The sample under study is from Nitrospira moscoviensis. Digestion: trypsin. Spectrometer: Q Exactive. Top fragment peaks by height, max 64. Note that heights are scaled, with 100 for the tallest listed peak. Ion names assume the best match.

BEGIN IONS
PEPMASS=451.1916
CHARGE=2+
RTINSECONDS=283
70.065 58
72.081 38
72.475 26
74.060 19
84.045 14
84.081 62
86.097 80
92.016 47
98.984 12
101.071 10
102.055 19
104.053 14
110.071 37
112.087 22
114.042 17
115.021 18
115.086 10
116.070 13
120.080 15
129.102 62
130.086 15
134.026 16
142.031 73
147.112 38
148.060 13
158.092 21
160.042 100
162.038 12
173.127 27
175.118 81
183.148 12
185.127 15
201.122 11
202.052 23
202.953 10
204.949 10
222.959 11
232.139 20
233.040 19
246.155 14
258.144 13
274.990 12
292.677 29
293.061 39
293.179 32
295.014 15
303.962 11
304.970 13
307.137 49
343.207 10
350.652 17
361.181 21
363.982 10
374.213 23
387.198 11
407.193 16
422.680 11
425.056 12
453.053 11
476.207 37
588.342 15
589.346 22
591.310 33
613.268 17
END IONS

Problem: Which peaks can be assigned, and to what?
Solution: Imm-E-H2O at 84.045; Imm-E at 102.055; Imm-H at 110.071; Imm-R-NH3 at 112.087; y1-NH3 at 158.092; y1 at 175.118; y2 at 232.139; y5^2 at 307.137; y6^2 at 350.652; y3 at 361.181; y8^2 at 422.680; y4 at 476.207; y5 at 613.268

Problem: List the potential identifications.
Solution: {"GGSSHDEGR": "very strong, 99%"}

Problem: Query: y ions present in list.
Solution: y1, y2, y3, y4, y5, y6 and y8.

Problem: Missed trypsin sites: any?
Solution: Missed sites: 0.

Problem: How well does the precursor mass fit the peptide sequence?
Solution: That is an error of +0.1 ppm, since the calculated m/z is 451.1916.